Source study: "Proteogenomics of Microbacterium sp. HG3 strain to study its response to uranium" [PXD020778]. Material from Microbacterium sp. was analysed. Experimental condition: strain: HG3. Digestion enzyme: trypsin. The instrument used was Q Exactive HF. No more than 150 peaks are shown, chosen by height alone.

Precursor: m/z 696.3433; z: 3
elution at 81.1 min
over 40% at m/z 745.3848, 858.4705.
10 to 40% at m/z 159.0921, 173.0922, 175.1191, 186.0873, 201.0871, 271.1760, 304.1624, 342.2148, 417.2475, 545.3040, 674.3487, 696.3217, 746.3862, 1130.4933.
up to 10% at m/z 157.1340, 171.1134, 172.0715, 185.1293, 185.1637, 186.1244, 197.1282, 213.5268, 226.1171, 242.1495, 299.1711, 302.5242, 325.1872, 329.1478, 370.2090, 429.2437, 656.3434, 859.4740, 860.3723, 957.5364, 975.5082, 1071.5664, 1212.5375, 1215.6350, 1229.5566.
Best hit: GAGLASDWNSGNVIAEQIER
ID confidence: 0.99
Molecular formula: C88H139N27O32 | Calculated mass: 2086.0079 Da | Error: +0.1 ppm | Intensity explained: 88% | Bonds covered: 12 of 19 | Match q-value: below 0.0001 | Source protein: Glutamine-hydrolyzing GMP synthase (guaA, A0ACD4B9A3) | Measured neutral mass: 2086.008 Da
Annotation: y6 745.38; y7 858.47; y1 175.12; y5 674.35; a4 271.18; y4 545.30; internal-AE 201.09; imm W 159.09; internal-AE-CO 173.09; y2 304.16; b3 186.09; b12 1130.49; a5 342.21; y6 M+1 746.39; y3 417.25; y7 M+1 859.47; y8 957.54; b4 299.17; b5 370.21; internal-GL 171.11; b13 1229.56; y5-H2O 656.34; internal-LA 185.13; internal-AEQ 329.15; b13-NH3 1212.54; internal-LA-CO 157.13; internal-GN 172.07; y11 1215.64; internal-QI 242.15